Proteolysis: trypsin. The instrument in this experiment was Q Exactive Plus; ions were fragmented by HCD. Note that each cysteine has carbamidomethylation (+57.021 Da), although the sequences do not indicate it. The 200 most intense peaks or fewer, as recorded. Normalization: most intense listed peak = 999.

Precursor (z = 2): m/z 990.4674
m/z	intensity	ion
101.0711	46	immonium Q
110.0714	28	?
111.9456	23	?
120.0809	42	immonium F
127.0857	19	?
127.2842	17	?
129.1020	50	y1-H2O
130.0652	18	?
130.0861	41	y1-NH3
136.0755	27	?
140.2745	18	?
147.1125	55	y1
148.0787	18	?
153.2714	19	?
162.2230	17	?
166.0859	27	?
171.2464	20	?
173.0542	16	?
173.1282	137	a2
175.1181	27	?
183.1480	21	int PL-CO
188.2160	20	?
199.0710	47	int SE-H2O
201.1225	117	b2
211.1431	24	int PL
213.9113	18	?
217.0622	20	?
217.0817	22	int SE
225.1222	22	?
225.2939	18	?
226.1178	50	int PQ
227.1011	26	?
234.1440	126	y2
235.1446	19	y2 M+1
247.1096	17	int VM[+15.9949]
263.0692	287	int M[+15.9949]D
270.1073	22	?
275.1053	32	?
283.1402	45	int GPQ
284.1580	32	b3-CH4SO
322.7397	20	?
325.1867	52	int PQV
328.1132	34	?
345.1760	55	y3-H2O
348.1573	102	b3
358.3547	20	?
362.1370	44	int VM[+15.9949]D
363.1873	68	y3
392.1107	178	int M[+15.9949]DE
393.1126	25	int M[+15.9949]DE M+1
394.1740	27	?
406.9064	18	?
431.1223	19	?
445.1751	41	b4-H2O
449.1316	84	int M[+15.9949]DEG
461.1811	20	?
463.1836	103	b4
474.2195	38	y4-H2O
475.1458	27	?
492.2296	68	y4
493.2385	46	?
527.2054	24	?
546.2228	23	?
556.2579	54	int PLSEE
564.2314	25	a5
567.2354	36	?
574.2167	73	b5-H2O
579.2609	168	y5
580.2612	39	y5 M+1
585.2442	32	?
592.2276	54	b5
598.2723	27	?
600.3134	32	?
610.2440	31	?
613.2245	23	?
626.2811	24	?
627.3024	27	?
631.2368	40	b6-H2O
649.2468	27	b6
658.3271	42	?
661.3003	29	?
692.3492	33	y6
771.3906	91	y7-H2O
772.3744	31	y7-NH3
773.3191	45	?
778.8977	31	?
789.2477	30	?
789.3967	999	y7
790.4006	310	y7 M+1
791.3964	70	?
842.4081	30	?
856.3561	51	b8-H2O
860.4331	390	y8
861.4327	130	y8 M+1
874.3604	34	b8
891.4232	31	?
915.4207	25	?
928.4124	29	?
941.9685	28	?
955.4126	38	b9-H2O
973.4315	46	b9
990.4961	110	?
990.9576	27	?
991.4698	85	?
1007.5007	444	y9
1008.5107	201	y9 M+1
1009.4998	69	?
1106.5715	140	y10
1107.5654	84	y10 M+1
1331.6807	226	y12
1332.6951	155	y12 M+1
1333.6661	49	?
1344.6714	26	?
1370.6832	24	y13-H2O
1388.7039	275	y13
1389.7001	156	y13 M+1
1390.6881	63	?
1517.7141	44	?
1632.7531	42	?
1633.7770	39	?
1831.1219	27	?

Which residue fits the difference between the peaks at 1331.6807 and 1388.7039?
Taking the difference yields 57.0232, in agreement with glycine (G), residue mass 57.0215.

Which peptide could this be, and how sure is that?
TVM[+15.9949]DEGPQVFAPLSEESK (0.99)

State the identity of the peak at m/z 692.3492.
The ion y6 gives the peak at m/z 692.3492; it corresponds to the last 6 residues (LSEESK), charge 1+.

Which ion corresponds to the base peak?
That peak, m/z 789.3967, is y7: the last 7 residues (PLSEESK), charge 1+.

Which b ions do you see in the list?
b2, b3, b4, b5, b6, b8 and b9.

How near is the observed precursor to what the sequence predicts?
The mass error is +0.4 ppm, as the calculated m/z is 990.4670.